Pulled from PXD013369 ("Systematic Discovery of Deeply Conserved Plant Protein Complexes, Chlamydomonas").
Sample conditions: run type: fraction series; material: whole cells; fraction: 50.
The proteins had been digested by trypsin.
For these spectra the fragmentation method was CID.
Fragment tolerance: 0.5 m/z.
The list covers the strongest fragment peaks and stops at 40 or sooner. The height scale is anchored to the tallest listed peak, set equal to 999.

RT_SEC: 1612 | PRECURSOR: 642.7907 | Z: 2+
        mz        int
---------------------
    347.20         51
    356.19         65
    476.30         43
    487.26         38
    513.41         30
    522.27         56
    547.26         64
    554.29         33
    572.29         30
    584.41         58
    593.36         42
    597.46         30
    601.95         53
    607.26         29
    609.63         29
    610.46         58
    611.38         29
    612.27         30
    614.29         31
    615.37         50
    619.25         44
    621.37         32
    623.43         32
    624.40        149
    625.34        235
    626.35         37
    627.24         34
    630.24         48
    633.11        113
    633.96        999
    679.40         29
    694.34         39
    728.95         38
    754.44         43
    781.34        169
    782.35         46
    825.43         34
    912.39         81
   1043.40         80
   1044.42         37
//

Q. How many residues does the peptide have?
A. Residue count: 11.

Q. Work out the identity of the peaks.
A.
  347.20 y3 +ATR
  547.26 y5 +AE
  694.34 y6 +M(ox)
  781.34 y7 +S
  912.39 y8 +M
  1043.40 y9 +M
  522.27 y9++
  356.19 b3-NH3
  487.26 b4-NH3
  633.96 p-H2O++
  782.35 y7 M+1
  1044.42 y9 M+1

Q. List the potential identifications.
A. QLMMSM(ox)AEATR
Certainty: 0.99

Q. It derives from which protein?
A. Sedoheptulose-1,7-bisphosphatase, chloroplastic (SBPase, A8IRK4), residues 94 to 104; it is shared, with other genes numbering 1.

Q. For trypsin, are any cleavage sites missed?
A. It has none.

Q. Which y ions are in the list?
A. y3, y5, y6, y7, y8 and y9.

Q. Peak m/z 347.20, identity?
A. m/z 347.20 is labelled y3, which refers to the last 3 residues (ATR), charge 1+.